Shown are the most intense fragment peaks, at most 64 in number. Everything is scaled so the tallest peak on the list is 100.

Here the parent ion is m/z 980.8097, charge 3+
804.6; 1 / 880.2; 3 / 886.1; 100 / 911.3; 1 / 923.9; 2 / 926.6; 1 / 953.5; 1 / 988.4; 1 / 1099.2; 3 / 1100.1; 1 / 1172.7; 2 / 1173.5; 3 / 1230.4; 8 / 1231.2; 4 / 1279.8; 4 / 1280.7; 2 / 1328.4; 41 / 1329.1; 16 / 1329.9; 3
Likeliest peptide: N[Deamidated]GIPVDFSEEALAQTEHLPTEVTAQDK, low
Matched peaks:
886.1,y(24) 3+
1099.2,y(20) 2+
1230.4,y(22) 2+
1279.8,y(23) 2+
1328.4,y(24) 2+

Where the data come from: Organisms in this study: Bathymodiolus thermophilus and Bathymodiolus azoricus. The protease used was trypsin. Fragment m/z values are accurate only to about 0.5.